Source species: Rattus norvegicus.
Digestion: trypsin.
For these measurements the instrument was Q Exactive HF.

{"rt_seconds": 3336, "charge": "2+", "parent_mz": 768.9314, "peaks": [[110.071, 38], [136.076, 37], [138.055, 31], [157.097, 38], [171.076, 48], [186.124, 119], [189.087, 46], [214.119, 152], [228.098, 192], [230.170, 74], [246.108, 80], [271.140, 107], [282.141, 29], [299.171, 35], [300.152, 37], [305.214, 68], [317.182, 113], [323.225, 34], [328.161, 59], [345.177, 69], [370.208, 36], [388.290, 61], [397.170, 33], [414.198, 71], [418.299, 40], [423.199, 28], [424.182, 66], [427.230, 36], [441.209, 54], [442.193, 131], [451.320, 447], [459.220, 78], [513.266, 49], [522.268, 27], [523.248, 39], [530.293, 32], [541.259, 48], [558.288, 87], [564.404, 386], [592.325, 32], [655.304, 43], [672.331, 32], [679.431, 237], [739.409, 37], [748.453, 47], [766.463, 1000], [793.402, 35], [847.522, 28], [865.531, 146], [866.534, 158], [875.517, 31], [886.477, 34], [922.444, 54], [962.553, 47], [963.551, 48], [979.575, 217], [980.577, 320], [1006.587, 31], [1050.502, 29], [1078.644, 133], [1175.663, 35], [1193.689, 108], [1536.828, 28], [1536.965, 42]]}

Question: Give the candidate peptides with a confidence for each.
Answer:
1) STGVNVNVSDLK(+304.21) (confidence 99%)

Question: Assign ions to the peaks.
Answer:
m/z 766.463: y4
m/z 451.320: y1
m/z 564.404: y2
m/z 679.431: y3
m/z 979.575: y6
m/z 228.098: b3-H2O
m/z 866.534: y5 iso1
m/z 214.119: int VN
m/z 865.531: y5
m/z 1078.644: y7
m/z 442.193: b5-NH3
m/z 186.124: int VN-CO
m/z 317.182: a4
m/z 271.140: int GVN
m/z 558.288: b6
m/z 246.108: b3
m/z 459.220: b5
m/z 345.177: b4
m/z 305.214: whole tag
m/z 328.161: int NVN
m/z 441.209: b5-H2O
m/z 541.259: b6-NH3
m/z 171.076: b2-H2O
m/z 963.551: y6-NH3 iso1
m/z 962.553: y6-NH3
m/z 748.453: y4-H2O
m/z 189.087: b2
m/z 655.304: b7-NH3
m/z 157.097: int GV
m/z 427.230: int VNVN
m/z 370.208: int GVNV
m/z 1175.663: y8-NH3
m/z 530.293: a6
m/z 672.331: b7
m/z 847.522: y5-H2O

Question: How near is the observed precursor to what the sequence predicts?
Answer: By calculation the m/z is 768.9313, which means an error of +0.2 ppm.

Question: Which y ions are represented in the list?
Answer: y1, y2, y3, y4, y5, y6 and y7.

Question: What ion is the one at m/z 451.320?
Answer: m/z 451.320 represents y1, namely the last residue (K), charge 1+.